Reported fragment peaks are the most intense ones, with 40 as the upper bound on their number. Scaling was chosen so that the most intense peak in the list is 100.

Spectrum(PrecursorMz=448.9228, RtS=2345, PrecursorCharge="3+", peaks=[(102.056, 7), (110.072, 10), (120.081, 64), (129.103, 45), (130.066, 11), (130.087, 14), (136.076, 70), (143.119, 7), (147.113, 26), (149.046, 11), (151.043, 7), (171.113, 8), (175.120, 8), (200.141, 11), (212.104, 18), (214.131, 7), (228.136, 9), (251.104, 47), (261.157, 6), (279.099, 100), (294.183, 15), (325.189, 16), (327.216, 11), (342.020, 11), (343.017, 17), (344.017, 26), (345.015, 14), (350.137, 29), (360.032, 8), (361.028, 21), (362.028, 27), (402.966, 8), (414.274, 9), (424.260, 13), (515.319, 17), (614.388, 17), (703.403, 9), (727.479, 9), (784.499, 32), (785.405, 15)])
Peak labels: {"imm E": 102.056, "imm F": 120.081, "y_1-H2O": 129.103, "y_1-NH3": 130.087, "y_1": 147.113, "b_2": 212.104, "b_3": 325.189, "b_4": 424.260, "y_6": 703.403}
Likeliest peptide: PNIVFADAELKK
Est. probability: 75%
Other candidates: none in contention

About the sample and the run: Derived from Saccharomyces cerevisiae. Recorded for this sample: material: mitochondria; genotype: fmp40 deletion; method: Orbitrap Exploris 480, DDA positive mode. Protein digestion was performed with trypsin. Fragmentation type: HCD.